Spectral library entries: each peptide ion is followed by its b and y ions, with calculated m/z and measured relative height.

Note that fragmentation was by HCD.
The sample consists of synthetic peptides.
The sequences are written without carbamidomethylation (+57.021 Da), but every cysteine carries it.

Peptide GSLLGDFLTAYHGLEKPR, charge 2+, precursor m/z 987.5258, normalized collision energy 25
[
258.145 142 (b(3)),
272.172 202 (y(2)),
400.267 512 (y(3)),
690.346 181 (b(7)),
699.415 601 (y(6)),
716.391 999 (y(12)^2),
802.415 503 (y(14)^2),
803.430 230 (b(8)),
836.474 639 (y(7)),
858.957 484 (y(15)^2),
999.537 587 (y(8)),
1070.574 595 (y(9)),
1171.622 895 (y(10)),
1275.637 183 (b(12)),
1284.706 500 (y(11)),
1603.823 284 (y(14))
]

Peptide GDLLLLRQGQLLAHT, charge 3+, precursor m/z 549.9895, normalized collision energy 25
[
120.066 3 (y(1)),
173.056 28 (b(2)),
257.124 43 (y(2)),
277.668 5 (y(5)^2),
286.140 306 (b(3)),
328.162 33 (y(3)),
341.698 2 (y(6)^2),
370.208 3 (y(7)^2),
391.250 10 (b(7)^2),
399.224 149 (b(4)),
434.238 4 (y(8)^2),
441.246 36 (y(4)),
455.279 19 (b(8)^2),
483.790 7 (b(9)^2),
512.288 209 (y(9)^2),
547.819 19 (b(10)^2),
554.330 48 (y(5)),
568.830 574 (y(10)^2),
604.362 8 (b(11)^2),
625.372 999 (y(11)^2),
681.914 446 (y(12)^2),
696.422 11 (b(13)^2),
738.456 74 (y(13)^2),
764.952 3 (b(14)^2),
781.493 10 (b(7)),
867.468 14 (y(8)),
909.552 4 (b(8)),
966.573 3 (b(9)),
1094.632 6 (b(10))
]

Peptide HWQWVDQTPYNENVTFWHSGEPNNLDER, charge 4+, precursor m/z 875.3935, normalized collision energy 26
[
175.119 123 (y(1)),
304.162 458 (y(2)),
324.146 180 (b(2)),
369.180 86 (b(5)^2),
541.246 343 (b(8)^2),
634.287 104 (y(11)^2),
638.283 467 (b(4)),
727.326 95 (y(12)^2),
737.352 512 (b(5)),
792.847 108 (b(12)^2),
800.861 115 (y(13)^2),
806.696 481 (y(20)^3),
851.384 563 (y(14)^2),
852.379 728 (b(6)),
857.411 626 (y(7)),
900.919 149 (y(15)^2),
957.940 355 (y(16)^2),
980.437 486 (b(7)),
1022.461 127 (y(17)^2),
1023.461 144 (b(16)^2),
1079.483 390 (y(18)^2),
1081.485 539 (b(8)),
1130.507 356 (y(10)),
1209.541 999 (y(20)^2)
]

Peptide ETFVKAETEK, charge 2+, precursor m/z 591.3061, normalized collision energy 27
[
147.113 814 (y(1)),
377.203 347 (y(3)),
378.166 490 (b(3)),
476.261 807 (y(8)^2),
526.785 722 (y(9)^2),
577.283 915 (y(5)),
705.378 999 (y(6)),
804.446 845 (y(7)),
951.515 529 (y(8))
]

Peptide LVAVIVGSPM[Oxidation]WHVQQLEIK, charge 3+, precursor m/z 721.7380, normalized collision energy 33
[
147.113 324 (y(1)),
213.160 940 (b(2)),
260.197 288 (y(2)),
284.197 999 (b(3)),
383.265 384 (b(4)),
389.239 59 (y(3)),
496.349 101 (b(5)),
502.324 41 (y(4)),
590.827 21 (y(9)^2),
664.345 57 (y(10)^2),
712.871 366 (y(11)^2),
756.387 90 (y(12)^2),
758.441 74 (y(6)),
784.898 221 (y(13)^2),
831.445 32 (b(15)^2),
834.432 252 (y(14)^2),
857.509 86 (y(7)),
890.974 151 (y(15)^2),
940.509 59 (y(16)^2),
976.027 61 (y(17)^2),
994.568 115 (y(8)),
1180.647 56 (y(9)),
1424.735 40 (y(11))
]

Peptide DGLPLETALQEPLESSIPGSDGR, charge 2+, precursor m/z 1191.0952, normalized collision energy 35
[
173.056 6 (b(2)),
175.119 22 (y(1)),
232.140 258 (y(2)),
286.140 43 (b(3)),
347.167 32 (y(3)),
383.193 49 (b(4)),
434.199 16 (y(4)),
491.221 39 (y(5)),
496.277 21 (b(5)),
588.274 999 (y(6)),
607.804 3 (y(12)^2),
672.326 9 (y(13)^2),
701.358 47 (y(7)),
726.367 30 (b(7)),
788.390 51 (y(8)),
797.404 70 (b(8)),
828.415 3 (y(16)^2),
875.422 117 (y(9)),
910.488 35 (b(9)),
1004.464 36 (y(10)),
1038.547 15 (b(10)),
1048.529 4 (y(20)^2),
1117.548 8 (y(11)),
1167.589 26 (b(11)),
1214.601 258 (y(12)),
1343.644 74 (y(13)),
1471.702 27 (y(14)),
1584.786 9 (y(15))
]

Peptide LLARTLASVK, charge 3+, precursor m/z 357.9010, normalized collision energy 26
[
147.113 220 (y(1)),
227.175 44 (b(2)),
227.660 7 (b(4)^2),
246.181 54 (y(2)),
333.213 35 (y(3)),
387.745 11 (y(7)^2),
404.250 48 (y(4)),
423.264 944 (y(8)^2),
479.806 999 (y(9)^2),
517.334 11 (y(5)),
555.361 30 (b(5)),
618.382 20 (y(6))
]

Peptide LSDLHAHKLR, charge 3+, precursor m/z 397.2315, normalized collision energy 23
[
175.119 21 (y(1)),
201.123 113 (b(2)),
208.653 3 (y(3)^2),
277.182 15 (y(4)^2),
283.650 3 (b(5)^2),
288.203 14 (y(2)),
312.701 23 (y(5)^2),
316.150 14 (b(3)),
319.169 2 (b(6)^2),
381.230 121 (y(6)^2),
387.698 8 (b(7)^2),
416.298 21 (y(3)),
437.772 166 (y(7)^2),
451.746 4 (b(8)^2),
495.286 401 (y(8)^2),
508.288 1 (b(9)^2),
538.802 999 (y(9)^2),
553.357 22 (y(4)),
566.293 2 (b(5)),
624.394 23 (y(5)),
637.330 1 (b(6)),
761.453 5 (y(6)),
774.389 1 (b(7)),
874.537 1 (y(7)),
902.484 2 (b(8))
]

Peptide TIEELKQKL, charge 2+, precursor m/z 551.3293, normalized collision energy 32
[
132.102 145 (y(1)),
215.139 586 (b(2)),
260.197 85 (y(2)),
344.182 80 (b(3)),
388.255 72 (y(3)),
444.263 156 (y(7)^2),
473.224 101 (b(4)),
500.806 69 (y(8)^2),
516.350 177 (y(4)),
629.434 142 (y(5)),
758.477 145 (y(6)),
842.462 93 (b(7)),
887.520 999 (y(7))
]

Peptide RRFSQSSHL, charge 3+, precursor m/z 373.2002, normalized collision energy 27
[
132.102 225 (y(1)),
157.108 27 (b(2)^2),
230.643 18 (b(3)^2),
269.161 97 (y(2)),
338.188 56 (b(5)^2),
356.193 29 (y(3)),
381.704 198 (b(6)^2),
425.220 999 (b(7)^2),
493.749 662 (b(8)^2),
547.310 24 (b(4)),
571.283 17 (y(5)),
762.401 30 (b(6)),
849.433 55 (b(7))
]

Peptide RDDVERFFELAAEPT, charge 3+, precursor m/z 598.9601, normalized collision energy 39
[
120.066 47 (y(1)),
217.118 999 (y(2)),
272.135 71 (b(2)),
308.140 4 (b(5)^2),
346.161 2 (y(3)),
386.191 59 (b(6)^2),
387.162 180 (b(3)),
459.725 17 (b(7)^2),
486.231 22 (b(4)),
533.259 34 (b(8)^2),
597.781 359 (b(9)^2),
615.273 36 (b(5)),
654.323 220 (b(10)^2),
655.325 23 (y(11)^2),
689.841 340 (b(11)^2),
725.360 162 (b(12)^2),
730.362 3 (y(7)),
789.881 109 (b(13)^2),
1194.554 5 (b(9)),
1307.638 6 (b(10)),
1378.675 3 (b(11))
]